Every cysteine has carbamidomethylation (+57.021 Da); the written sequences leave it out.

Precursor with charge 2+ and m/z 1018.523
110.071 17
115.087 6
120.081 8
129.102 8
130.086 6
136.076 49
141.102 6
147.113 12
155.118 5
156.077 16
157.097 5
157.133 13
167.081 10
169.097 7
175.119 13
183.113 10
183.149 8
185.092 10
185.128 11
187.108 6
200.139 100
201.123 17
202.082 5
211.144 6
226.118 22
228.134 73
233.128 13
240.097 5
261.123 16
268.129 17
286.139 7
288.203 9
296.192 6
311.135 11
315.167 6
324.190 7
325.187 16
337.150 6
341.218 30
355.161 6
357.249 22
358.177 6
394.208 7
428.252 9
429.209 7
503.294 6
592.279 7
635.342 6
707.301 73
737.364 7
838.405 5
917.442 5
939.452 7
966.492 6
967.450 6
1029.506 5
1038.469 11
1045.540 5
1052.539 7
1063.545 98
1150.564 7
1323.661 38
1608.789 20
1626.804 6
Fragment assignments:
147.113 y1 +K
357.249 y3 +PL
635.342 y5 +YD
966.492 y8 +PYA
1063.545 y9 +P
1323.661 y11 +PY
1608.789 y14 +PST
228.134 b2 +NI
341.218 b3 +L
428.252 b4 +S
129.102 y1-H2O
130.086 y1-NH3
1045.540 y9-H2O
324.190 b3-NH3
1052.539 b10-H2O
200.139 a2
157.097 int. SP-CO
167.081 int. SP-H2O
183.113 int. LS-H2O
183.149 int. PL-CO
185.092 int. SP
201.123 int. LS
211.144 int. PL
233.128 int. PY-CO
261.123 int. PY
268.129 int. PST-H2O
286.139 int. PST
358.177 int. PYP
592.279 int. PPYAY
707.301 int. PPYAYD
136.076 imm(Y)
Ranking: {"NILSPSTPYPPYAYDPLK": 0.99}
PTMs: none
Chemical formula: C97H142N20O28
Calculated monoisotopic mass: 2035.0302 Da
Share of listed intensity explained: 72%
Bonds covered: 9 of 17

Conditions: The study's record names Spodoptera frugiperda and Trichoplusia ni. Sample conditions: strain: Sf21; material: cells; extract: tryptic peptides, high pH reversed-phase prefractionated; method: MaxQuant Andromeda peak list, HCD FTMS. For digestion, trypsin was used. Processing: isotope clusters collapsed and converted to charge 1; other peaks left as measured.